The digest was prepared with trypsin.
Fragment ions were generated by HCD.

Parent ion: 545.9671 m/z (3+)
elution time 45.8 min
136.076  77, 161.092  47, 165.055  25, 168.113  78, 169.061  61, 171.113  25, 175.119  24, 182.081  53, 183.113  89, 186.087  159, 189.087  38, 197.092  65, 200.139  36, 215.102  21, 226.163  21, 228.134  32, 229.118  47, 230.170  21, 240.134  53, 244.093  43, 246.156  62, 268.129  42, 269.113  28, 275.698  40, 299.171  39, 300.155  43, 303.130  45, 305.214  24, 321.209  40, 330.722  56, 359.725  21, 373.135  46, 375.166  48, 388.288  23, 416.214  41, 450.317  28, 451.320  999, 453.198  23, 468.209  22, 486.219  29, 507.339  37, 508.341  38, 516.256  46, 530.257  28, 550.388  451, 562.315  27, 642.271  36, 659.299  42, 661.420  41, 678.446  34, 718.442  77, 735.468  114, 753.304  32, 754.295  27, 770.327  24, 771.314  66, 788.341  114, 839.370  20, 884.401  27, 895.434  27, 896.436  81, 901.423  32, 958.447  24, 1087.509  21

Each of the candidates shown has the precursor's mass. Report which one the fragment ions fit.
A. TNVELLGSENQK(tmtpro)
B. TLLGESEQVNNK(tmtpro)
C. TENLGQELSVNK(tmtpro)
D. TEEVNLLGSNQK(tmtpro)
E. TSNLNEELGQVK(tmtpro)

E, that is, TSNLNEELGQVK(tmtpro). b and y ions with a match: 2 for A, 2 for B, 2 for C, 2 for D and 14 for E.

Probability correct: 99%
Peaks accounted for:
y1	451.320
y2	550.388
GQ internal	186.087
b7	788.341
y4	735.468
y4-NH3	718.442
b7-NH3	771.314
a2	161.092
NEE internal	373.135
b3	303.130
NE internal	244.093
ELG internal	300.155
b6	659.299
y3-NH3	661.420
b4	416.214
y2^2	275.698
LGQ internal	299.171
b2	189.087
NL-CO internal	200.139
b6-NH3	642.271
y3	678.446
NL internal	228.134
b8	901.423
LNEE internal	486.219
b5	530.257
b8-NH3	884.401
LG internal	171.113
cleaved tag	305.214
b9	958.447
b7-H2O	770.327
y4-NH3^2	359.725
y1^2	226.163